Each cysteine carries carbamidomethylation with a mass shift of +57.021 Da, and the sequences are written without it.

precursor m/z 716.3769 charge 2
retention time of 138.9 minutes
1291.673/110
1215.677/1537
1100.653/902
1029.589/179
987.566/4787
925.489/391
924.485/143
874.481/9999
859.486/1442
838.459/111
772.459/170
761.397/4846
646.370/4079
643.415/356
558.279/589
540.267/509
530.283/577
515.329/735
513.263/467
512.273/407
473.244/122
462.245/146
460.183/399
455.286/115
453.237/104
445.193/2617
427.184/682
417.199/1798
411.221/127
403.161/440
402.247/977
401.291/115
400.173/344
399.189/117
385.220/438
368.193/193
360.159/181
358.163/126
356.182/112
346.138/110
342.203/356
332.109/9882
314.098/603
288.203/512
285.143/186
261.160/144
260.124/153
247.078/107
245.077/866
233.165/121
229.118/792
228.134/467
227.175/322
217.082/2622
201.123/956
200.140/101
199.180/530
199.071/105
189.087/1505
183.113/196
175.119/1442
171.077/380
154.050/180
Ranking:
* SEDLILDMLNIR, probability 0.99
Modifications: none | Elemental formula: C61H106N16O21S | Monoisotopic mass: 1430.7439 Da | Mass error: -3.3 ppm | Intensity explained: 88% | Bonds covered: 10 of 11 | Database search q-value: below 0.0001 | Measured neutral mass: 1430.739 Da
Peak identities:
1291.673/110 "?"
1215.677/1537 "y10"
1100.653/902 "y9"
1029.589/179 "?"
987.566/4787 "y8"
925.489/391 "?"
924.485/143 "?"
874.481/9999 "y7"
859.486/1442 "?"
838.459/111 "?"
772.459/170 "?"
761.397/4846 "y6"
646.370/4079 "y5"
643.415/356 "?"
558.279/589 "b5"
540.267/509 "b5-H2O"
530.283/577 "a5"
515.329/735 "y4"
513.263/467 "?"
512.273/407 "?"
473.244/122 "internal ILDM"
462.245/146 "?"
460.183/399 "?"
455.286/115 "internal DLIL"
453.237/104 "?"
445.193/2617 "b4"
427.184/682 "b4-H2O"
417.199/1798 "a4"
411.221/127 "?"
403.161/440 "?"
402.247/977 "y3"
401.291/115 "?"
400.173/344 "?"
399.189/117 "?"
385.220/438 "y3-NH3"
368.193/193 "?"
360.159/181 "internal LDM"
358.163/126 "internal EDL"
356.182/112 "?"
346.138/110 "?"
342.203/356 "internal DLI"
332.109/9882 "b3"
314.098/603 "b3-H2O"
288.203/512 "y2"
285.143/186 "?"
261.160/144 "?"
260.124/153 "?"
247.078/107 "?"
245.077/866 "internal ED"
233.165/121 "?"
229.118/792 "internal DL"
228.134/467 "internal LN"
227.175/322 "internal LI"
217.082/2622 "b2"
201.123/956 "internal DL-CO"
200.140/101 "internal LN-CO"
199.180/530 "internal LI-CO"
199.071/105 "b2-H2O"
189.087/1505 "a2"
183.113/196 "?"
175.119/1442 "y1"
171.077/380 "?"
154.050/180 "?"

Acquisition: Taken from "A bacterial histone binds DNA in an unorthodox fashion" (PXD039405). The protein sample was treated with trypsin for digestion. Fragmentation used: HCD.